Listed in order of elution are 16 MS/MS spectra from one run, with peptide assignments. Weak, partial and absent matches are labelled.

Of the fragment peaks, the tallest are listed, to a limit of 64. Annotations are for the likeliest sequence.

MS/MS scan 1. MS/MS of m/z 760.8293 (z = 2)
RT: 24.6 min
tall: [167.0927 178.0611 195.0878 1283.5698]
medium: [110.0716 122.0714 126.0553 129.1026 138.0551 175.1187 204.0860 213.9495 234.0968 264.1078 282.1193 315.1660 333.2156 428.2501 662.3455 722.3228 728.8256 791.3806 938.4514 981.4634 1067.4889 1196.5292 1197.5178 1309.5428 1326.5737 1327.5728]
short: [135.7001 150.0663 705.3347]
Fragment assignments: -
Peptide: no confident match

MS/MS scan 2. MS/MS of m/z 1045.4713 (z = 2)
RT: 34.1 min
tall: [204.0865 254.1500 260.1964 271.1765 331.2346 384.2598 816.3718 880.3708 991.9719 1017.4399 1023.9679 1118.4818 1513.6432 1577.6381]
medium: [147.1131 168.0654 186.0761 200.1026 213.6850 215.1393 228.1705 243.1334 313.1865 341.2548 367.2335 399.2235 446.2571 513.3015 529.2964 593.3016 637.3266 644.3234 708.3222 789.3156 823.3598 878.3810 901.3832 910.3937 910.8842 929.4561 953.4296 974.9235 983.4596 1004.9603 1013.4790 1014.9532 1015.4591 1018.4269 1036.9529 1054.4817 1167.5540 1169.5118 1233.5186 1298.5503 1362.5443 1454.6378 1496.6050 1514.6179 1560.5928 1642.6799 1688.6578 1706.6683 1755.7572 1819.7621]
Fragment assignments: 147.1131 y1 +K | 260.1964 y2 +L | 331.2346 y3 +A | 446.2571 y4 +D | 593.3016 y5 +M(ox) | 708.3222 y6 +D | 823.3598 y7 +D | 880.3708 y8 +G | 1017.4399 y9 +H | 1118.4818 y10 +T | 1233.5186 y11 +D | 1362.5443 y12 +E | 1577.6381 y14 +SQ | 789.3156 y14^2 | 1706.6683 y15 +E | 1819.7621 y16 +L | 910.3937 y16^2 | 271.1765 b2 +VK(carb) | 384.2598 b3 +L | 513.3015 b4 +E | 529.2964 y5-CH4SO | 644.3234 y6-CH4SO | 816.3718 y8-CH4SO | 953.4296 y9-CH4SO | 1054.4817 y10-CH4SO | 1169.5118 y11-CH4SO | 1298.5503 y12-CH4SO | 1513.6432 y14-CH4SO | 1560.5928 y14-NH3 | 1642.6799 y15-CH4SO | 1688.6578 y15-H2O | 1755.7572 y16-CH4SO | 878.3810 y16-CH4SO^2 | 901.3832 y16-H2O^2 | 254.1500 b2-NH3 | 367.2335 b3-NH3 | 1036.9529 p-NH3^2 | 215.1393 LE-CO internal | 243.1334 LE internal
Peptide: VK(carb)LESQEDTHGDDM(ox)DALK
ID confidence: 0.85
Monoisotopic mass: 2088.9270 Da | Error: +0.5 ppm

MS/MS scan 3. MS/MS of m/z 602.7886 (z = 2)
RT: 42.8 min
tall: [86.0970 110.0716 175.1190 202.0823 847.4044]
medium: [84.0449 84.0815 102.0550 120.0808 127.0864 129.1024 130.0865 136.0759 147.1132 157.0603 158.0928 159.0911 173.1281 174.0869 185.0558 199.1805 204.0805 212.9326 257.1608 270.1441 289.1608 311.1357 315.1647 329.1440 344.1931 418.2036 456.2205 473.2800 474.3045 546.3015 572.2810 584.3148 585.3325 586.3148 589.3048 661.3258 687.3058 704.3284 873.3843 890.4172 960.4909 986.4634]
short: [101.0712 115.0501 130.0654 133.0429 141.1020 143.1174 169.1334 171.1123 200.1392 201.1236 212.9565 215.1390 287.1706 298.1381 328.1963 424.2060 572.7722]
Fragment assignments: 175.1190 y1 +R | 289.1608 y2 +N | 418.2036 y3 +E | 589.3048 y4 +K(carb) | 704.3284 y5 +D | 890.4172 y6 +W | 202.0823 b2 +SN | 315.1647 b3 +I | 158.0928 y1-NH3 | 572.2810 y4-NH3 | 687.3058 y5-NH3 | 873.3843 y6-NH3 | 986.4634 y7-NH3 | 185.0558 b2-NH3 | 298.1381 b3-NH3 | 174.0869 a2 | 287.1706 a3 | 84.0449 imm E-H2O | 86.0970 imm L/I | 102.0550 imm E | 159.0911 imm W
Peptide: SNIWDK(carb)ENR
ID confidence: 0.90
Monoisotopic mass: 1203.5632 Da | Error: -0.5 ppm

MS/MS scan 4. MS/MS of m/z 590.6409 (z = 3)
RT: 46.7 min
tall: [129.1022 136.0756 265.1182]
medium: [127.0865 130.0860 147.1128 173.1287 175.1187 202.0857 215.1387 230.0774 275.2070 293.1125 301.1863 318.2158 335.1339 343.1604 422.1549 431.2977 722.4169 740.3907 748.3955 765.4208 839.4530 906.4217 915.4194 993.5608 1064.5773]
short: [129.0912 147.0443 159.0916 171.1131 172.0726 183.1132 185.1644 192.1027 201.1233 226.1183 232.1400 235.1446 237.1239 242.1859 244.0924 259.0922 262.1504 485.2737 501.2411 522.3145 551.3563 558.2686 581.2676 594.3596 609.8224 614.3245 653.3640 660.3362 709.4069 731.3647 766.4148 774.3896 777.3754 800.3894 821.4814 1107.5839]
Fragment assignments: 147.1128 y1 +K | 318.2158 y2 +K(carb) | 431.2977 y3 +I | 594.3596 y4 +Y | 765.4208 y6 +GN | 1107.5839 y9 +NEV | 293.1125 b2 +YE | 422.1549 b3 +E | 777.3754 b6 +IKN | 906.4217 b7 +E | 129.1022 y1-H2O | 130.0860 y1-NH3 | 301.1863 y2-NH3 | 748.3955 y6-NH3 | 609.8224 y10-NH3^2 | 265.1182 a2 | 172.0726 GN internal | 242.1859 IK internal | 244.0924 NE internal | 259.0922 EE internal | 335.1339 GNY internal | 343.1604 NEV internal | 485.2737 EIKN internal | 136.0756 imm Y
Peptide: YEEIKNEVGNYIK(carb)K
ID confidence: 0.90
Monoisotopic mass: 1768.8996 Da | Error: +0.7 ppm

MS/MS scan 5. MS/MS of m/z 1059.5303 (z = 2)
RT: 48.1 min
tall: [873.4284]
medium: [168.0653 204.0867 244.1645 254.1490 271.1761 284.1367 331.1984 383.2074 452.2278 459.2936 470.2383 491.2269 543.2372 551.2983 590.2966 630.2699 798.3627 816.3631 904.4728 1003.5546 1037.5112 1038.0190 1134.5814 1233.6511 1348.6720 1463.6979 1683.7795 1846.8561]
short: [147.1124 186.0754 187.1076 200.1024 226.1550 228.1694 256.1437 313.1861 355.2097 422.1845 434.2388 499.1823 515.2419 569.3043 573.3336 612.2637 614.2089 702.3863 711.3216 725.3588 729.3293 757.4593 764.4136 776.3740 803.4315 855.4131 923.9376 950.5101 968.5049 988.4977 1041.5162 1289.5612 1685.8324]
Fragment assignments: 147.1124 y1 +K | 244.1645 y2 +P | 331.1984 y3 +S | 491.2269 y4 +C(cam) | 590.2966 y5 +V | 776.3740 y6 +W | 873.4284 y7 +P | 226.1550 y2-H2O | 313.1861 y3-H2O | 855.4131 y7-H2O | 1041.5162 y9-H2O | 383.2074 VPW internal | 470.2383 SVPW internal | 543.2372 PWVC(cam) internal | 630.2699 PWVC(cam)S internal
Peptide: RNSVAGDKGDGSVPWVC(cam)SPK via the M+2 peak
ID confidence: 0.85
Monoisotopic mass: 2115.0167 Da

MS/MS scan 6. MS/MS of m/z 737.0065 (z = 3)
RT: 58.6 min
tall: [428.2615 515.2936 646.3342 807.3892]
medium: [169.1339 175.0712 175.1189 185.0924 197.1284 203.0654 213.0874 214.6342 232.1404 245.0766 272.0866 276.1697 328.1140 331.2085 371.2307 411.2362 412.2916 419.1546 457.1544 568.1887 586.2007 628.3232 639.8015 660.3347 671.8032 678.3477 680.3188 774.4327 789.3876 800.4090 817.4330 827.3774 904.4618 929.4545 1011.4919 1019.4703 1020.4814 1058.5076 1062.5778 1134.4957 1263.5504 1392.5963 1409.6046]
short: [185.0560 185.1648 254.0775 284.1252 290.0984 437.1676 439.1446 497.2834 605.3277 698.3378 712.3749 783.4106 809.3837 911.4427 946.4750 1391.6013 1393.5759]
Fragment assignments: 175.1189 y1 +R | 232.1404 y2 +G | 331.2085 y3 +V | 428.2615 y4 +P | 214.6342 y4^2 | 515.2936 y5 +S | 646.3342 y6 +M | 817.4330 y7 +K(carb) | 946.4750 y8 +E | 203.0654 b2 +DS | 290.0984 b3 +S | 437.1676 b4 +F | 678.3477 b6 +KL | 807.3892 b7 +E | 1019.4703 b9 +PD | 1134.4957 b10 +D | 411.2362 y4-NH3 | 497.2834 y5-H2O | 628.3232 y6-H2O | 800.4090 y7-NH3 | 929.4545 y8-NH3 | 185.0560 b2-H2O | 272.0866 b3-H2O | 419.1546 b4-H2O | 660.3347 b6-H2O | 175.0712 a2 | 169.1339 PV-CO internal | 185.0924 SP internal | 197.1284 PV internal | 213.0874 PD internal | 245.0766 DE internal | 276.1697 FK internal | 328.1140 PDD internal | 371.2307 KLE internal | 457.1544 EPDD internal | 586.2007 PDDEE internal | 1020.4814 b9 isotope
Peptide: DSSFKLEPDDEEK(carb)MSPVGR
ID confidence: 0.90
Monoisotopic mass: 2208.0005 Da | Error: -1.3 ppm

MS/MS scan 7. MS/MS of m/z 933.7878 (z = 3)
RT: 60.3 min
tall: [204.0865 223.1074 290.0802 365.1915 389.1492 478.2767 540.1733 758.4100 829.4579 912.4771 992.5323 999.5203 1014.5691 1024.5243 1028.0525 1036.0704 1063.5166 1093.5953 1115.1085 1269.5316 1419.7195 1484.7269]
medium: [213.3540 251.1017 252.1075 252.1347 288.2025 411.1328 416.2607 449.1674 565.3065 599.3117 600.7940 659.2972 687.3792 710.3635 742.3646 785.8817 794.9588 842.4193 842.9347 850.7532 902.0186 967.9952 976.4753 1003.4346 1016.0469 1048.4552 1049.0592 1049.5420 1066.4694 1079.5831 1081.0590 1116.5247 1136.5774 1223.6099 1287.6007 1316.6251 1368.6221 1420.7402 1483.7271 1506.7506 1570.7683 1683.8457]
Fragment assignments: -
Peptide: unknown

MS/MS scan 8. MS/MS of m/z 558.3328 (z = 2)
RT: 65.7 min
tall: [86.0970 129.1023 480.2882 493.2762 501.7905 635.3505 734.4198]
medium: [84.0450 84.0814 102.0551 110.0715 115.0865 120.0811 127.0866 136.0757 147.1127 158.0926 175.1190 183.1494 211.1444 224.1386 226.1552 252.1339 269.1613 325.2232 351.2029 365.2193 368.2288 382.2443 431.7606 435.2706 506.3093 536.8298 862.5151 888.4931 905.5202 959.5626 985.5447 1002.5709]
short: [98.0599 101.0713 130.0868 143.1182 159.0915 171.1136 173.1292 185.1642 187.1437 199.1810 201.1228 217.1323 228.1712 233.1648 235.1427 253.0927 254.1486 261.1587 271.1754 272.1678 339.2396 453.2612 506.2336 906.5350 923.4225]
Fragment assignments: 175.1190 y1 +R | 435.2706 y3 +FI | 506.3093 y4 +A | 635.3505 y5 +E | 734.4198 y6 +V | 905.5202 y7 +K(carb) | 453.2612 y7^2 | 1002.5709 y8 +P | 501.7905 y8^2 | 211.1444 b2 +IP | 382.2443 b3 +K(carb) | 158.0926 y1-NH3 | 271.1754 y2-NH3 | 888.4931 y7-NH3 | 985.5447 y8-NH3 | 493.2762 y8-NH3^2 | 365.2193 b3-NH3 | 183.1494 a2 | 233.1648 FI-CO internal | 261.1587 FI internal | 269.1613 PK(carb) internal | 368.2288 PK(carb)V internal | 84.0450 imm E-H2O | 86.0970 imm L/I | 102.0551 imm E | 120.0811 imm F
Peptide: IPK(carb)VEAFIR
ID confidence: 0.90
Monoisotopic mass: 1114.6499 Da | Error: +1.0 ppm

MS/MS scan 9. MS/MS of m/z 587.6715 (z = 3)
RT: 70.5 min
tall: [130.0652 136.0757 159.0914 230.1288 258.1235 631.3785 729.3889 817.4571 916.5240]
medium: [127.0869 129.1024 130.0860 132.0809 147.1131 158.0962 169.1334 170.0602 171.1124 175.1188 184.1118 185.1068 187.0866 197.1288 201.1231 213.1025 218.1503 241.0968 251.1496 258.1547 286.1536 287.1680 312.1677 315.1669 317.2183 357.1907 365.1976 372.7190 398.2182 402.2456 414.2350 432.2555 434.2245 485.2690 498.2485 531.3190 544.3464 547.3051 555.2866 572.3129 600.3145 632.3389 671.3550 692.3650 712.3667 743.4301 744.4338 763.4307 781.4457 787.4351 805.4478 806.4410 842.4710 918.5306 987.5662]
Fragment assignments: 175.1188 y1 +R | 402.2456 y3 +NL | 632.3389 y5 +TE | 729.3889 y6 +P | 365.1976 y6^2 | 842.4710 y7 +I | 201.1231 b2 +IS | 692.3650 b6 | 805.4478 b7 +L | 918.5306 b8 +L | 712.3667 y6-NH3 | 787.4351 b7-H2O
Peptide: ISSKFELLIPTENLR via the M+1 peak
ID confidence: 0.99
Monoisotopic mass: 1758.9880 Da

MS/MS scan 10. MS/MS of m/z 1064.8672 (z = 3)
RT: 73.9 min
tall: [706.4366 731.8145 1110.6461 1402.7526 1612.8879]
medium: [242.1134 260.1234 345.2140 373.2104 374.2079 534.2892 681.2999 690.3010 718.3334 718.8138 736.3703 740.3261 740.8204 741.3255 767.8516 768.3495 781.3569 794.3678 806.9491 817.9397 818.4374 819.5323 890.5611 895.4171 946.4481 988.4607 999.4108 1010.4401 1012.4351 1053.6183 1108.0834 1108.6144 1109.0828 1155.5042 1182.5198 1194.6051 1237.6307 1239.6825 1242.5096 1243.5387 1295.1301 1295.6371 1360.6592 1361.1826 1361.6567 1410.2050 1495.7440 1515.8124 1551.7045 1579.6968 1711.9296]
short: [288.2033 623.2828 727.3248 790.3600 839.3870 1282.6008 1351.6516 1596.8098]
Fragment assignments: -
Peptide: no peptide assigned

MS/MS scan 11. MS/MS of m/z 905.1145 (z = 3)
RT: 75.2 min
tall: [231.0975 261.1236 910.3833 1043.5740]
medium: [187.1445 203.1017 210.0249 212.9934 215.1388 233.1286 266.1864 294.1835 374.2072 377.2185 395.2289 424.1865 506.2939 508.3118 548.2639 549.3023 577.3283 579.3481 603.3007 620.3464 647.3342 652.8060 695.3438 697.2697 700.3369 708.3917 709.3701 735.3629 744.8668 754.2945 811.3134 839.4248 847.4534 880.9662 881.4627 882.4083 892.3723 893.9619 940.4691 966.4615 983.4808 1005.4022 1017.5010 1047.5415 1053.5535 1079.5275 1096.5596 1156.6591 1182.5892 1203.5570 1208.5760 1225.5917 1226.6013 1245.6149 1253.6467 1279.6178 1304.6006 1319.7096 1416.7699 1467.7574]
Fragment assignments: -
Peptide: not identified

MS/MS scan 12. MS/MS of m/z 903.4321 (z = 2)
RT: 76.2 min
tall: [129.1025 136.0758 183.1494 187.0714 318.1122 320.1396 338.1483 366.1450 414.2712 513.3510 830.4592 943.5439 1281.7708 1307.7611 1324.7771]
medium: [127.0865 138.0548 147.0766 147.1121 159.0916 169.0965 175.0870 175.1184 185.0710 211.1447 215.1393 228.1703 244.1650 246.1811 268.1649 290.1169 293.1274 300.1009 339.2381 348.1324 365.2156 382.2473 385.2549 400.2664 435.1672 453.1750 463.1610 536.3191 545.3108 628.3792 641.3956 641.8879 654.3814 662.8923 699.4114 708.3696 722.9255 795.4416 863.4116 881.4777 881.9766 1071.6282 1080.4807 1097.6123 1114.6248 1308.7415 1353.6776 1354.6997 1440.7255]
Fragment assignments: 147.1121 y1 +K | 246.1811 y2 +V | 414.2712 y4 +PA | 545.3108 y5 +M | 708.3696 y6 +Y | 1353.6776 y12 | 1440.7255 y13 +S | 366.1450 b2 +W(ox)Y | 453.1750 b3 +S | 129.1025 y1-H2O | 228.1703 y2-H2O | 348.1324 b2-H2O | 435.1672 b3-H2O | 1080.4807 b9-H2O | 175.0870 a1 | 338.1483 a2 | 268.1649 PAV internal | 136.0758 imm Y | 159.0916 imm W
Peptide: W(ox)YSPSNSFIYMPAVK
ID confidence: 0.75

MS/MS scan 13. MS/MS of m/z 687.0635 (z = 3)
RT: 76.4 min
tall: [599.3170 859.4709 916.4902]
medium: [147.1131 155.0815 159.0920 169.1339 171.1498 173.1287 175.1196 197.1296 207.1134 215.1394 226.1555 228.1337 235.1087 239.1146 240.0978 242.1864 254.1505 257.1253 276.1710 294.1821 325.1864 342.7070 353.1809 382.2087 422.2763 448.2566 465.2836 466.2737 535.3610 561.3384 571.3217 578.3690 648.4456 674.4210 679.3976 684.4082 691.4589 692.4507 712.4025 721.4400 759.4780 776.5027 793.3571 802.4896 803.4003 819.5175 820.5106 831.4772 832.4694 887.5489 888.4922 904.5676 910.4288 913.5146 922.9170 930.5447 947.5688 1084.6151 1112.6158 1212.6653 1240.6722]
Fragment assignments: 147.1131 y1 +K | 294.1821 y2 +F | 465.2836 y3 +K(carb) | 578.3690 y4 +I | 691.4589 y5 +I | 819.5175 y6 +Q | 947.5688 y7 +Q | 599.3170 b5 | 712.4025 b6 +I | 859.4709 b7 +F | 916.4902 b8 +G | 1112.6158 b10 +PV | 1240.6722 b11 +Q | 276.1710 y2-H2O | 448.2566 y3-NH3 | 561.3384 y4-NH3 | 674.4210 y5-NH3 | 802.4896 y6-NH3 | 930.5447 y7-NH3 | 571.3217 a5 | 684.4082 a6 | 831.4772 a7 | 888.4922 a8 | 1084.6151 a10 | 155.0815 GP internal | 169.1339 PV-CO internal | 197.1296 PV internal | 228.1337 VQ internal | 254.1505 GPV internal | 257.1253 QQ internal | 325.1864 PVQ internal | 382.2087 GPVQ internal
Peptide: IAREEIFGPVQQIIK(carb)FK
ID confidence: 0.90
Monoisotopic mass: 2058.1626 Da | Error: +2.9 ppm

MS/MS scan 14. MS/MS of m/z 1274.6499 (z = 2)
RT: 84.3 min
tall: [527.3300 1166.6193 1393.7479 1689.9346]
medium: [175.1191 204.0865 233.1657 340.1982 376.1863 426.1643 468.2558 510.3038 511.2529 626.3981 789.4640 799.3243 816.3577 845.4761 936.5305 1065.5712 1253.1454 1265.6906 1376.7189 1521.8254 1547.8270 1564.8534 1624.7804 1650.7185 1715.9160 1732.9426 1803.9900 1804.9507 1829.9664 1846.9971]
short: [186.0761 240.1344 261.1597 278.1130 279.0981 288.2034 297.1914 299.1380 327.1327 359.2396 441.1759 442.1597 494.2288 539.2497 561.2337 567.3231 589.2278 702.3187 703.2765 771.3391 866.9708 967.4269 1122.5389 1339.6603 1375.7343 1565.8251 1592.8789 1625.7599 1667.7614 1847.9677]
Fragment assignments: 175.1191 y1 +R | 288.2034 y2 +I | 359.2396 y3 +A | 527.3300 y5 +PA | 626.3981 y6 +V | 789.4640 y7 +Y | 936.5305 y8 +F | 1065.5712 y9 +E | 1166.6193 y10 +T | 1265.6906 y11 +V | 1393.7479 y12 +Q | 1564.8534 y13 +K(carb) | 1732.9426 y15 +PA | 866.9708 y15^2 | 1846.9971 y16 +N | 261.1597 b2 +IF | 376.1863 b3 +D | 539.2497 b4 +Y | 702.3187 b5 +Y | 816.3577 b6 +N | 510.3038 y5-NH3 | 1375.7343 y12-H2O | 1376.7189 y12-NH3 | 1547.8270 y13-NH3 | 1715.9160 y15-NH3 | 1829.9664 y16-NH3 | 799.3243 b6-NH3 | 967.4269 b8-NH3 | 1122.5389 b19-NH3^2 | 233.1657 a2 | 511.2529 a4 | 240.1344 PAA internal | 278.1130 YN internal | 279.0981 DY internal | 299.1380 YY-CO internal | 327.1327 YY internal | 340.1982 PAK(carb) internal | 426.1643 FDY internal | 441.1759 YYN internal | 442.1597 DYY internal | 468.2558 PAK(carb)Q internal | 567.3231 PAK(carb)QV internal | 589.2278 FDYY internal
Peptide: IFDYYNPAK(carb)QVTEFYVPAAIR
ID confidence: 0.90
Monoisotopic mass: 2547.2798 Da | Error: +2.1 ppm

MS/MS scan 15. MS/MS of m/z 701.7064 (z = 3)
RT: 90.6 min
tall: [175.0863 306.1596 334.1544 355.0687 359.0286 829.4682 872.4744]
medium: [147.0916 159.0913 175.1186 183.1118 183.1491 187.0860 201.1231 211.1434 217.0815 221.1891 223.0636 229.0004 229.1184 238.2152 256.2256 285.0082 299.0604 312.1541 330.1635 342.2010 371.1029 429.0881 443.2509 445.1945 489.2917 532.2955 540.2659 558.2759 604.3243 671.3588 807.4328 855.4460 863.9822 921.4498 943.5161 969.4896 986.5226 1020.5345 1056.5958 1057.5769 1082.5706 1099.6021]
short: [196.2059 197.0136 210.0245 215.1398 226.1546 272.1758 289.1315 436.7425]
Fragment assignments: 175.1186 y1 +R | 489.2917 y3 +WK | 604.3243 y4 +D | 872.4744 y6 +PK(carb) | 436.7425 y6^2 | 986.5226 y7 +N | 1099.6021 y8 +L | 334.1544 b2 +FW | 855.4460 y6-NH3 | 969.4896 y7-NH3 | 1082.5706 y8-NH3 | 306.1596 a2 | 312.1541 DIT-H2O internal | 330.1635 DIT internal | 342.2010 LDI internal | 443.2509 LDIT internal | 445.1945 DITD internal | 159.0913 imm W
Peptide: FWLDITDLLNPK(carb)DWKR
ID confidence: 0.30
Runners-up: FWIDITDLLNPK(carb)DWKR, 0.10

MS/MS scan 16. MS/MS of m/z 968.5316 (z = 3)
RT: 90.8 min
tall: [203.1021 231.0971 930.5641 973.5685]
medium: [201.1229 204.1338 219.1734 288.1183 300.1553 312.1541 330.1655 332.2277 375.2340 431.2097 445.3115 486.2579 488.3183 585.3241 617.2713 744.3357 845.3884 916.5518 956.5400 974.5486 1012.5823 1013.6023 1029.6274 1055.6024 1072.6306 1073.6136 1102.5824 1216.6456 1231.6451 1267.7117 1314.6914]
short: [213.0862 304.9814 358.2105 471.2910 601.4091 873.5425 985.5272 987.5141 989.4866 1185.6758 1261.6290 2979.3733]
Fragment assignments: 204.1338 y2 +GK | 375.2340 y3 +K(carb) | 488.3183 y4 +L | 601.4091 y5 +I | 916.5518 y8 +SDL | 973.5685 y9 +G | 1072.6306 y10 +V | 231.0971 b2 +TE | 330.1655 b3 +V | 431.2097 b4 +T | 617.2713 b6 +GE | 845.3884 b8 +ID | 1314.6914 b12 | 358.2105 y3-NH3 | 471.2910 y4-NH3 | 956.5400 y9-NH3 | 1055.6024 y10-NH3 | 213.0862 b2-H2O | 312.1541 b3-H2O | 203.1021 a2 | 201.1229 VT internal | 288.1183 TGE internal | 300.1553 GEI internal
Peptide: TEVTGEIDLDKLFEQLVGSDLILK(carb)GK
ID confidence: 0.90
Monoisotopic mass: 2902.5539 Da | Error: +6.6 ppm

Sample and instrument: Sampled organism(s): Dreissena polymorpha. Hemolymph centrifuged into hemocytes (Tri-reagent extraction) and plasma (acetone precipitation); short SDS-PAGE migration, single band, trypsin digestion; nanoLC C18 90 min gradient, Q Exactive HF data-dependent Top20, spectral counting. Digestion protease: trypsin. The instrument used was Q Exactive HF.